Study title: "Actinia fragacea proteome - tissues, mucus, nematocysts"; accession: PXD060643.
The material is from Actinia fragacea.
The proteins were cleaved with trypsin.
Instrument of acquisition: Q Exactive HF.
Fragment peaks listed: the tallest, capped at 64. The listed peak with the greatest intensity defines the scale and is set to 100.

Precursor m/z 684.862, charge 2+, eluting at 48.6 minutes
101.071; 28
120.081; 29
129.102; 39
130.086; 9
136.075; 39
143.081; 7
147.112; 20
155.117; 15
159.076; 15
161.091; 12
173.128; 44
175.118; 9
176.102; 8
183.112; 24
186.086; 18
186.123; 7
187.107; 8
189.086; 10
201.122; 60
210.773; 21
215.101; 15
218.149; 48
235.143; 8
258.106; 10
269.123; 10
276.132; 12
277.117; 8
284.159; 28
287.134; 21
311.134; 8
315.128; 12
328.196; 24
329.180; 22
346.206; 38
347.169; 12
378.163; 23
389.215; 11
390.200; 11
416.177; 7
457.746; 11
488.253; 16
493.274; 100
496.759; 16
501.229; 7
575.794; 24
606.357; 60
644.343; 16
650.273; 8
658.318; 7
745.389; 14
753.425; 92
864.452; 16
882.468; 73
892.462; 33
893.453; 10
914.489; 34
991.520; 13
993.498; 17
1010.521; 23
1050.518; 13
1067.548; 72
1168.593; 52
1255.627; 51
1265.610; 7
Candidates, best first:
1. ISTGQEFLFQAK: almost certain
Formula: C63H97N15O19; Cleavages seen: 11 of 11; Source protein: Spectrin beta chain (LOC116290061, A0A6P8HCV3); Neutral mass: 1367.709 Da
Assigned peaks: 147.112 -> y1; 218.149 -> y2; 346.206 -> y3; 493.274 -> y4; 606.357 -> y5; 753.425 -> y6; 882.468 -> y7; 1010.521 -> y8; 1067.548 -> y9; 1168.593 -> y10; 1255.627 -> y11; 201.122 -> b2; 129.102 -> y1-H2O; 130.086 -> y1-NH3; 328.196 -> y3-H2O; 329.180 -> y3-NH3; 864.452 -> y7-H2O; 993.498 -> y8-NH3; 496.759 -> y8-H2O²⁺; 1050.518 -> y9-NH3; 575.794 -> y10-H2O²⁺; 183.112 -> b2-H2O; 284.159 -> b3-H2O; 173.128 -> a2; 159.076 -> int TG; 161.091 -> int ST-CO; 186.086 -> int GQ; 189.086 -> int ST; 258.106 -> int QE; 269.123 -> int TGQ-H2O; 276.132 -> int FQ; 277.117 -> int EF; 287.134 -> int TGQ; 315.128 -> int GQE; 347.169 -> int FQA; 389.215 -> int LFQ; 390.200 -> int EFL; 416.177 -> int TGQE; 101.071 -> imm Q; 120.081 -> imm F